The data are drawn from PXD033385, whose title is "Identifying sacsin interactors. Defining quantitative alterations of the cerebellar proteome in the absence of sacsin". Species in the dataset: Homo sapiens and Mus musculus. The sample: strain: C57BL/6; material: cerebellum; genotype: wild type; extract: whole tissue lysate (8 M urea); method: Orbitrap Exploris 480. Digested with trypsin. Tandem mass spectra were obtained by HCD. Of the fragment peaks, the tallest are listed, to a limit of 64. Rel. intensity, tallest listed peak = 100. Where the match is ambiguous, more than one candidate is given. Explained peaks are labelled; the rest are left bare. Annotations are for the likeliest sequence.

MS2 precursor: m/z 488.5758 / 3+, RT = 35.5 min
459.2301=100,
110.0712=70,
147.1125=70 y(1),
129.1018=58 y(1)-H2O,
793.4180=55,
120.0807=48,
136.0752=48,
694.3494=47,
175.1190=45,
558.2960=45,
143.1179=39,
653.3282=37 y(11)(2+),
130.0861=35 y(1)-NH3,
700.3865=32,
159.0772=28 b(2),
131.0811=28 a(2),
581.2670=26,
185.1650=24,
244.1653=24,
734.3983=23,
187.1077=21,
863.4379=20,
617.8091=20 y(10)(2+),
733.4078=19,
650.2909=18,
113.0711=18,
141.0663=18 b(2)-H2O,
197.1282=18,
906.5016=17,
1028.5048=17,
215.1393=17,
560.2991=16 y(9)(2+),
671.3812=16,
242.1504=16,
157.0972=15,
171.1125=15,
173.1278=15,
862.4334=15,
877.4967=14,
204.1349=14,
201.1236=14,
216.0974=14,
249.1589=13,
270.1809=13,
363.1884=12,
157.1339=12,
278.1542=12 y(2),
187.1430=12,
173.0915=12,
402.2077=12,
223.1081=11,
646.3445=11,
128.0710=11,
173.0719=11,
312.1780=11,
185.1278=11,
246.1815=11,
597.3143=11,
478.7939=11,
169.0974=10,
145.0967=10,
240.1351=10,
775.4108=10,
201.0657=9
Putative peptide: GTADVTRDLQEMK
Estimated probability: 90%
Modifications: none
Formula: C59H102N18O23S
Calculated mass: 1462.7086 Da
Backbone bonds with an ion: 5 of 12
Measured neutral mass: 1462.706 Da
Order not fixed by the main ion series: G1-T2, V5-E11